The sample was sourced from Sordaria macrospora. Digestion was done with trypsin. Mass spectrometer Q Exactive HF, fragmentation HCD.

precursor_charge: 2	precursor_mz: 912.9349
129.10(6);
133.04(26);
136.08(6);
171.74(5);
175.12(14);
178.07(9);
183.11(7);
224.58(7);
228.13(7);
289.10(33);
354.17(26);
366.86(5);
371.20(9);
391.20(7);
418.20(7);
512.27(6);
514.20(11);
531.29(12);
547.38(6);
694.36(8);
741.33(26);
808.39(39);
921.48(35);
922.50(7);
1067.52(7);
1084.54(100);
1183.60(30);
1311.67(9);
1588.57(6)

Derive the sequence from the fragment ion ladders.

The neutral mass of the precursor (m/z 912.9349, 2+) is 1823.855 Da.

The y ladder begins at 19.018 (water plus a proton) and is read from the C-terminus:
y1 175.12: +156.10 = R
y3 418.20: +243.08 = a gap (could be D + Q, or E + N, in either order)
y4 531.29: +113.09 = L/I
y5 694.36: +163.07 = Y
y6 808.39: +114.03 = N
y7 921.48: +113.09 = L/I
y8 1084.54: +163.06 = Y
y9 1183.60: +99.06 = V
y10 1311.67: +128.07 = Q
Taking the last y ion from MH+ leaves 513.19 = a gap (residues unknown)

b series from the N-terminal end, starting value H+ (1.007):
b(n) 354.17: +353.16 = a gap (residues unknown)
b(n) 514.20: +160.03 = C(+57.02)
b(n) 741.33: +227.13 = a gap (could be A + R, or L/I + N, or Q + V, in either order)

What the steps support is (353.16 Da)C[Carbamidomethyl]QVYLNYL(243.08 Da)R; they leave the rest open. Leu and Ile weigh the same, so both are written L.

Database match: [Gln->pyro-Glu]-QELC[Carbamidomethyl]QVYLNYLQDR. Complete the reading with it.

353.16 Da is [Gln->pyro-Glu]-QEL, whose residues add up to 353.159.
243.08 Da is QD, whose residues add up to 243.086.
Calculated mass 1823.851 Da; observed 1823.855 Da.

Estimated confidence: secure
Ion assignments: 1084.54 -> y8, 808.39 -> y6, 921.48 -> y7, 289.10 -> internal C[Carbamidomethyl]Q, 1183.60 -> y9, 741.33 -> b6, 133.04 -> imm(C(cam)), 354.17 -> b3, 175.12 -> y1, 531.29 -> y4, 514.20 -> b4, 1311.67 -> y10, 694.36 -> y5, 1067.52 -> y8-NH3, 391.20 -> internal QVY, 418.20 -> y3, 228.13 -> internal QV, 136.08 -> imm(Y)